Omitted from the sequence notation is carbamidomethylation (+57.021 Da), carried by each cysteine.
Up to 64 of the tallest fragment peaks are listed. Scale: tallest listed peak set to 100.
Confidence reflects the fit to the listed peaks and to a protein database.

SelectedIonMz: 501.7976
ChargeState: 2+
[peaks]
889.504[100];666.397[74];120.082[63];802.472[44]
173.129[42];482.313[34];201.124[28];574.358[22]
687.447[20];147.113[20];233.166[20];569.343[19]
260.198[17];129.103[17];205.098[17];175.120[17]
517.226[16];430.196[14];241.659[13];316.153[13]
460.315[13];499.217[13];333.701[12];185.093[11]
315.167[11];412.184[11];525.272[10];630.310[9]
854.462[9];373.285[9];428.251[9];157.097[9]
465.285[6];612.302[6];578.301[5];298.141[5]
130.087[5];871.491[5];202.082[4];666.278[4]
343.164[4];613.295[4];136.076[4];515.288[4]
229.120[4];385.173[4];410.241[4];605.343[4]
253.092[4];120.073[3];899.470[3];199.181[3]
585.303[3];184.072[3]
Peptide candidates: {"ISDINSLLK": "99%"}
Modifications: none; Formula: C44H79N11O15; Mass error: +4.9 ppm; Share of listed intensity explained: 53%; Backbone bonds with an ion: 8 of 8; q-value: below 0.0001
Identified fragments: 129.103 -> y1-H2O, 130.087 -> y1-NH3, 147.113 -> y1, 173.129 -> a2, 184.072 -> int(NS-H2O), 201.124 -> b2, 202.082 -> int(NS), 229.120 -> int(DI), 260.198 -> y2, 298.141 -> b3-H2O, 315.167 -> int(INS), 316.153 -> b3, 343.164 -> int(DIN), 373.285 -> y3, 428.251 -> int(INSL), 430.196 -> int(SDIN), 460.315 -> y4, 525.272 -> b5-H2O, 574.358 -> y5, 612.302 -> b6-H2O, 630.310 -> b6, 687.447 -> y6, 802.472 -> y7, 871.491 -> y8-H2O, 889.504 -> y8

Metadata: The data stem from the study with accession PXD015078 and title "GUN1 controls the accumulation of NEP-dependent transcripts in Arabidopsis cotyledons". The material is from Arabidopsis thaliana. The peptides result from digestion with trypsin. The mass spectrometer was Q Exactive.